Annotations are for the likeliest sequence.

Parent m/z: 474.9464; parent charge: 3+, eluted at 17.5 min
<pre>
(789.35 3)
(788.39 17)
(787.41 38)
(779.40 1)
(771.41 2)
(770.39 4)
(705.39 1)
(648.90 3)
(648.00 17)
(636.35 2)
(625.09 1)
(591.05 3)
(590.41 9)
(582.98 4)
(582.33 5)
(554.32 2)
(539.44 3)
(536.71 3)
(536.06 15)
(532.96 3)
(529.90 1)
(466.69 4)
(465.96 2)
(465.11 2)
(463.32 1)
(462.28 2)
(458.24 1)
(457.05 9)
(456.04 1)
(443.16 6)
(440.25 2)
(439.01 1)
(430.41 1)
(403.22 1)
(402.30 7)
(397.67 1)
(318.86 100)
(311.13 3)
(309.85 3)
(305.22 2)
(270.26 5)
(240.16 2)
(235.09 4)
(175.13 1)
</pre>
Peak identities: 402.30: y3 +VKR, 539.44: y4 +H, 270.26: y4++, 318.86: y5++ +P, 532.96: y9++, 582.33: y10++ +V, 648.00: y11++ +M, 787.41: b7, 770.39: b7-NH3, 403.22: y3 13C, 771.41: b7-NH3 13C, 788.39: b7 13C
Putative IDs:
  KMVTIVDPHVKR	99%
PTMs: none
Elemental formula: C63H111N19O16S
Theoretical neutral mass: 1421.8177 Da
Explained intensity: 67%
Species: Chlamydomonas reinhardtii

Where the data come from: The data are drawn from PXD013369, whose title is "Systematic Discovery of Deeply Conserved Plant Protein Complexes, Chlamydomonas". Material from Chlamydomonas reinhardtii was analysed. Co-fractionation mass spectrometry (CF-MS) of Chlamydomonas reinhardtii native protein extracts, used to find conserved plant protein complexes. Whole-organism extract of strain UTEX 90 was separated by size exclusion and by ion exchange chromatography. An attempted nuclear extract of the cell-wall-less strain UTEX 2337 was separated by size exclusion. Each fraction was analysed by LC-MS/MS. Sample details: run type: fraction series; material: whole cells; fraction: 50. Proteins were subjected to digestion with trypsin. Fragmentation used: CID. MS2 resolution: low (0.5 m/z tolerance).